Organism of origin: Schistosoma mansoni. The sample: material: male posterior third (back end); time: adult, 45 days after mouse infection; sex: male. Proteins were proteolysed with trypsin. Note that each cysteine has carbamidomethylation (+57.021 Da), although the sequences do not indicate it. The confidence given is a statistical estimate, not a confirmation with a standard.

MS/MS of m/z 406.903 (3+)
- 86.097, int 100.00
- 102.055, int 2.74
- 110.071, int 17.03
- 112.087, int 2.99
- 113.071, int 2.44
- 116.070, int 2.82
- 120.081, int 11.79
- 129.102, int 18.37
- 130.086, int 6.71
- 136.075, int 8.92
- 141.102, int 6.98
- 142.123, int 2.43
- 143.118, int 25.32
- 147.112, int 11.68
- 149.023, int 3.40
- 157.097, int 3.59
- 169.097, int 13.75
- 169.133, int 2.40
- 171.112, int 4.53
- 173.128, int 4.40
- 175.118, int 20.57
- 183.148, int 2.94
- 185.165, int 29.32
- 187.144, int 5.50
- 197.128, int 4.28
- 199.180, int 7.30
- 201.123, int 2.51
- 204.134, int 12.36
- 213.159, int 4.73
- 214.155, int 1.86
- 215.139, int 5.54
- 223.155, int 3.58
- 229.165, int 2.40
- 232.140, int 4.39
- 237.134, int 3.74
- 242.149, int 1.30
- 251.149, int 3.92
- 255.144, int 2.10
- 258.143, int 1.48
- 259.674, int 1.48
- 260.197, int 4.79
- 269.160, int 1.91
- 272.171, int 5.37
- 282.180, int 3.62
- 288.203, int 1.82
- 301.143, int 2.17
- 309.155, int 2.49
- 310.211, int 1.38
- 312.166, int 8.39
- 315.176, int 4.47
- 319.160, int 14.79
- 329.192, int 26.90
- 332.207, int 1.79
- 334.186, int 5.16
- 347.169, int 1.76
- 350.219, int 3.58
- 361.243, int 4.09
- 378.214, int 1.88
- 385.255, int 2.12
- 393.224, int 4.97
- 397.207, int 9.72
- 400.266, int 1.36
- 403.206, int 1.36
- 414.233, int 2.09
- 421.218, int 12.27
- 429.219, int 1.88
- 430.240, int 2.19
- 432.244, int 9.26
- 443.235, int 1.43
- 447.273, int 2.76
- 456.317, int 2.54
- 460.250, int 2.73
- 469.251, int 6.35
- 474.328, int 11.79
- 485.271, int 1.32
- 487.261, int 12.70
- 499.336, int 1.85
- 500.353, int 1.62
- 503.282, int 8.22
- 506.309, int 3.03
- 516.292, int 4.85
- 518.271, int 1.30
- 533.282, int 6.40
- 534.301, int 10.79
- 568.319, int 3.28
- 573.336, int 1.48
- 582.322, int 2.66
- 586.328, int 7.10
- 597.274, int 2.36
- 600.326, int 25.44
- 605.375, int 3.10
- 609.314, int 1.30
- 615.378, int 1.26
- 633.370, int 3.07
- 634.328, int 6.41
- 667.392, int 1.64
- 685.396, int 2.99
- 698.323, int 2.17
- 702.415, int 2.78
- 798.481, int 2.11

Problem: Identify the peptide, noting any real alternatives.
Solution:
* SPVHIVVGTPGR (very high)

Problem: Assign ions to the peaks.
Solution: 86.10: imm(L/I) | 110.07: imm(H) | 112.09: imm(R-NH3) | 157.10: a2+ | 175.12: y1+ | 232.14: y2+ | 258.14: int VGT | 312.17: y3-NH3+ | 329.19: y3+ | 334.19: int PVH | 350.22: int VHI | 393.22: a4+ | 403.21: b4-H2O+ | 421.22: b4+ | 430.24: y4+ | 447.27: int PVHI | 469.25: y5-H2O+ | 487.26: y5+ | 506.31: a5+ | 516.29: b5-H2O+ | 534.30: b5+ | 568.32: y6-H2O+ | 586.33: y6+ | 605.38: a6+ | 633.37: b6+ | 667.39: y7-H2O+ | 685.40: y7+ | 798.48: y8+

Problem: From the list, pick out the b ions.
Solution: b4, b5 and b6.